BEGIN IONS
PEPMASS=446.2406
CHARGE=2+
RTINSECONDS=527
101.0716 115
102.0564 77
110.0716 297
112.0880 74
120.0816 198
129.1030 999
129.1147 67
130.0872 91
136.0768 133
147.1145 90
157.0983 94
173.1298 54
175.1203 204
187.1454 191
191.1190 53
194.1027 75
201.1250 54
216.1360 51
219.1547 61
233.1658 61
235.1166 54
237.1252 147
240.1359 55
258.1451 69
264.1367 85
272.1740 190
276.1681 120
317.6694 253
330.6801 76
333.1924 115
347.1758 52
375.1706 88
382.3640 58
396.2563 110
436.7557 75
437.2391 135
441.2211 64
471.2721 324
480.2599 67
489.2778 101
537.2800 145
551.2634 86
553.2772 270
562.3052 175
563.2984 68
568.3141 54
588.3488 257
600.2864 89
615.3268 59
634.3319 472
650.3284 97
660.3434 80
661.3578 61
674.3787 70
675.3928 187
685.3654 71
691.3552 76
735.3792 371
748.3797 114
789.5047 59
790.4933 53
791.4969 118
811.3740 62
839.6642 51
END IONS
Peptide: GVTYAQPR (confidence 98%)
Mods: none
Elemental formula: C39H62N12O12
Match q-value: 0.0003
Taxon: Acididesulfobacillus acetoxydans
Observed mass: 890.467 Da
Residues the ladder does not order: G1-V2, A5-Q6
Peak identities:
101.07  Q immonium
112.09  R-NH3 immonium
129.10  a(2)
129.11  R immonium
136.08  Y immonium
157.10  b(2)
175.12  y(1)
240.14  b(3)-H2O
258.15  b(3)
272.17  y(2)
317.67  y(5)^2+
437.24  p-H2O^2+
471.27  y(4)
634.33  y(5)
735.38  y(6)

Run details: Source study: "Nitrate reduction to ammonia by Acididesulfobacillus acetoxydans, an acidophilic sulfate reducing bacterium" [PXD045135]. This sample is of Acididesulfobacillus acetoxydans origin. Sample details: strain: DSM 29876; material: cells; medium: anoxic basal medium with glycerol and yeast extract; time: mid-exponential phase; treatment: sulfate as electron acceptor (20 mM sulfate). Proteolytic enzyme: trypsin. The instrument in this experiment was Orbitrap Exploris 480; ions were fragmented by HCD.